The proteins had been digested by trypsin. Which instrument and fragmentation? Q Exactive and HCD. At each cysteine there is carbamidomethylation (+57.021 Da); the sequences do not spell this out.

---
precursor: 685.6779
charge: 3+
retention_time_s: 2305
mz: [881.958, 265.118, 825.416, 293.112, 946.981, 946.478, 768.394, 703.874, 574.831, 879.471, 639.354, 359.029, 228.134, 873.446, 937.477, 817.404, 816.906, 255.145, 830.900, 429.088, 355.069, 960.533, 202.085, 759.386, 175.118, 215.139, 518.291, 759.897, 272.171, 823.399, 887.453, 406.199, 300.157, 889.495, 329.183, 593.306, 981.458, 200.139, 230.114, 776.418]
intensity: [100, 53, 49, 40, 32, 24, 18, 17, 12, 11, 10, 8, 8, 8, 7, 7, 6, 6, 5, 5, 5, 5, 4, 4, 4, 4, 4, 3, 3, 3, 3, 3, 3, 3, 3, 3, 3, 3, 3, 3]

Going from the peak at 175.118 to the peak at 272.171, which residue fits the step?
Spacing 97.053 -> proline (P), residue mass 97.053.

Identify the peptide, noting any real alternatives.
YELNEEELRPYFSLPR
Certainty: 99%

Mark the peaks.
175.118 y1, 272.171 y2, 879.471 y7, 518.291 y8²⁺, 574.831 y9²⁺, 639.354 y10²⁺, 703.874 y11²⁺, 768.394 y12²⁺, 825.416 y13²⁺, 881.958 y14²⁺, 946.478 y15²⁺, 293.112 b2, 406.199 b3, 255.145 y2-NH3, 228.134 y4-NH3²⁺, 759.386 y12-H2O²⁺, 816.906 y13-NH3²⁺, 873.446 y14-NH3²⁺, 937.477 y15-H2O²⁺, 265.118 a2, 817.404 y13-NH3²⁺ M+1, 946.981 y15²⁺ M+1

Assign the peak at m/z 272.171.
The peak at m/z 272.171 comes from y2, that is, the last 2 residues (PR), charge 1+.

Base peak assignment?
m/z 881.958: y14²⁺, the last 14 residues (LNEEELRPYFSLPR), charge 2+.

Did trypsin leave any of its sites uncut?
No site was missed.

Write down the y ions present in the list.
y1, y2, y7, y8, y9, y10, y11, y12, y13, y14 and y15.